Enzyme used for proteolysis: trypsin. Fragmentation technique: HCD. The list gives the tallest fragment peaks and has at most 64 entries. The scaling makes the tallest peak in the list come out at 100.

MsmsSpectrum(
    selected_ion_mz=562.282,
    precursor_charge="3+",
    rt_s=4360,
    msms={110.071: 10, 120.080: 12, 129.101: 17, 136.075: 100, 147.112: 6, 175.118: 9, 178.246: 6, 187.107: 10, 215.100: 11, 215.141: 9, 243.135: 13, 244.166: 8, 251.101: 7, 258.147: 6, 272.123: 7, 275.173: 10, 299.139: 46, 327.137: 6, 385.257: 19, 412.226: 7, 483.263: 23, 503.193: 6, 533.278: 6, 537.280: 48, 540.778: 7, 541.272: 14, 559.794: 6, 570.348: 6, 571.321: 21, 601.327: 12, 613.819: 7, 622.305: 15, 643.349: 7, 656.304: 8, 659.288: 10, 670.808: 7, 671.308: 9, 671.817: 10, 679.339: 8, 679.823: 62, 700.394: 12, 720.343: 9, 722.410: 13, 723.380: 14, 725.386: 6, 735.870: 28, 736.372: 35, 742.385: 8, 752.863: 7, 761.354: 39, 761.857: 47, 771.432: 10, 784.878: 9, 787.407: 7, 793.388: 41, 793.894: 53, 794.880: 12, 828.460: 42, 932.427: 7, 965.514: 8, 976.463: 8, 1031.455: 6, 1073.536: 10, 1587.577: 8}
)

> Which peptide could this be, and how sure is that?
VDLMREESALEHQK
How sure: very high, 99%
Other candidates: none found

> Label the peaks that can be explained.
y1 at 147.112; y2 at 275.173; y3 at 412.226; y4 at 541.272; y6 at 725.386; y10²⁺ at 613.819; y11²⁺ at 679.339; y12²⁺ at 735.870; y13²⁺ at 793.388; b2 at 215.100; y1-H2O at 129.101; y2-NH3 at 258.147; y11-NH3²⁺ at 670.808; y13-NH3²⁺ at 784.878; b13-NH3²⁺ at 761.354; a2 at 187.107; imm H at 110.071; y11-NH3²⁺+i at 671.308; y12²⁺+i at 736.372; b13-NH3²⁺+i at 761.857; y13²⁺+i at 793.894

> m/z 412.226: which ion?
At m/z 412.226: y3, corresponding to the last 3 residues (HQK), charge 1+.

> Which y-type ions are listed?
y1, y2, y3, y4, y6, y10, y11, y12 and y13.

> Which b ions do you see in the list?
b2.